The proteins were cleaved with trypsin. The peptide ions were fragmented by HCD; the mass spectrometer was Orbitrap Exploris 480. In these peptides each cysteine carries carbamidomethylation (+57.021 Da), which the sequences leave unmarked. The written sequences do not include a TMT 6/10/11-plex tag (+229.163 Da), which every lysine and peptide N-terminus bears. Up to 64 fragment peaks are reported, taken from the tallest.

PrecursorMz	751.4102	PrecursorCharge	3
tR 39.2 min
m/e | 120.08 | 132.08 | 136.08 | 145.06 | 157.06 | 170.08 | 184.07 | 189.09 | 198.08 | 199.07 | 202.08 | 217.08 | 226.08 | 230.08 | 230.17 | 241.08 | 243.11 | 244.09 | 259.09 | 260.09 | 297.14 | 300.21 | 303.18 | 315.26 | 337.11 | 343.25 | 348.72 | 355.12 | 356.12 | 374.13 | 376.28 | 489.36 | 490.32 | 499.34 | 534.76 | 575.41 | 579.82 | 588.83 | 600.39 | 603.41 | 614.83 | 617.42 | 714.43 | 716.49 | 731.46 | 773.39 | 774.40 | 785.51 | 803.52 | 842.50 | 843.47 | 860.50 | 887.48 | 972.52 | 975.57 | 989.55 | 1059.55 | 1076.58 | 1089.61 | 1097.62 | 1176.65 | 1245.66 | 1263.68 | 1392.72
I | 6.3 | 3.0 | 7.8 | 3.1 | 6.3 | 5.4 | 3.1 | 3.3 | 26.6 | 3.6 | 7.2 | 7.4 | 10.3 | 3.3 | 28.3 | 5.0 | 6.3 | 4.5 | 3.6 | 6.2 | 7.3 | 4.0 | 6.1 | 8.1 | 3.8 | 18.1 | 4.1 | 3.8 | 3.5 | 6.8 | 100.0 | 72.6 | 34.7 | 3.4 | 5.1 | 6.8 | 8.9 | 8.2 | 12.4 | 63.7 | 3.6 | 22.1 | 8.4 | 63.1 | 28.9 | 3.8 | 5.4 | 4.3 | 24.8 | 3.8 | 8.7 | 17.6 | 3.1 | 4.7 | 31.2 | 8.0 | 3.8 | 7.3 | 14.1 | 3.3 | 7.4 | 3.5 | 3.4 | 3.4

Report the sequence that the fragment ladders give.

The precursor at m/z 751.4102 with charge 3+ has a neutral mass of 2251.209 Da.

Here is the y series, read from the C-terminus and starting from water plus a proton (19.018):
y1 376.28: +357.26 = K(+229.16)
y2 489.36: +113.08 = L/I
y3 617.42: +128.06 = Q
y4 731.46: +114.04 = N
y5 860.50: +129.04 = E
y6 989.55: +129.05 = E
y7 1076.58: +87.03 = S
The gap from the last y ion to the whole peptide (MH+) is 1175.64, which corresponds to a stretch of undetermined residues

b series (read from the N-terminus; start 1.007, a proton):
b1 343.25: +342.24 = L/I with the terminal +229.16
b2 490.32: +147.07 = F
b3 603.41: +113.09 = L/I
b4 716.49: +113.08 = L/I
b5 803.52: +87.03 = S
b7 975.57: +172.05 = a gap that may be D + G (this step gives no order)
b8 1089.61: +114.04 = N
b9 1176.65: +87.04 = S
b10 1263.68: +87.03 = S
b11 1392.72: +129.04 = E

So far the sequence reads LFLLS{172.05}NSSEENQLK, with masses in place of the unread parts. Read L as L or I.

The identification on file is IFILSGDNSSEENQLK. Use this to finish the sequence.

172.05: GD, 172.048 by calculation
The whole peptide comes to 2251.210 Da, against 2251.209 measured.

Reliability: 99%
Annotated peaks: 376.28 is y1 | 489.36 is y2 | 617.42 is y3 | 731.46 is y4 | 860.50 is y5 | 989.55 is y6 | 1076.58 is y7 | 343.25 is b1 | 490.32 is b2 | 603.41 is b3 | 716.49 is b4 | 803.52 is b5 | 975.57 is b7 | 1089.61 is b8 | 1176.65 is b9 | 1263.68 is b10 | 1392.72 is b11 | 600.39 is y3-NH3 | 714.43 is y4-NH3 | 842.50 is y5-H2O | 843.47 is y5-NH3 | 972.52 is y6-NH3 | 1059.55 is y7-NH3 | 785.51 is b5-H2O | 1245.66 is b10-H2O | 315.26 is a1 | 575.41 is a3 | 145.06 is int SG | 189.09 is int SE-CO | 199.07 is int SE-H2O | 217.08 is int SE | 226.08 is int EN-H2O | 230.08 is int DN | 241.08 is int EE-H2O | 243.11 is int NQ | 244.09 is int EN | 259.09 is int EE | 260.09 is int SGD | 374.13 is int SGDN | 120.08 is F immonium | 230.17 is cleaved tag